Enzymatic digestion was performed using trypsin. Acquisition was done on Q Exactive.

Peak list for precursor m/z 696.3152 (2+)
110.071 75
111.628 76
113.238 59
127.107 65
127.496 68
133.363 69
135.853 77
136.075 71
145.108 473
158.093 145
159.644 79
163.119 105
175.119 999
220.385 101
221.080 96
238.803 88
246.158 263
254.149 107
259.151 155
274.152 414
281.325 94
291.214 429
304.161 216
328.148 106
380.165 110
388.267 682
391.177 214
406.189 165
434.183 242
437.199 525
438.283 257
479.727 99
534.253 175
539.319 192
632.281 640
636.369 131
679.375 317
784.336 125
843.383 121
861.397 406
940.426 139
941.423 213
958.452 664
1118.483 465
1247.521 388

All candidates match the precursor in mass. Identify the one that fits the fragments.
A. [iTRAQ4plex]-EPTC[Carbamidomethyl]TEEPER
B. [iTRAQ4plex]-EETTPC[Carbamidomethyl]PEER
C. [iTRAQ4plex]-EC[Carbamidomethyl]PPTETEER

The answer is C, [iTRAQ4plex]-EC[Carbamidomethyl]PPTETEER. b and y ion matches: 5 for A, 4 for B and 9 for C.

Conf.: 99%
Ion assignments:
145.11,cleaved tag
158.09,y1-NH3
175.12,y1
246.16,a1
274.15,b1
304.16,y2
328.15,int PTE
406.19,a2
434.18,b2
479.73,y8 2+
534.25,y4
843.38,y7-H2O
861.40,y7
941.42,b7-H2O
958.45,y8
1118.48,y9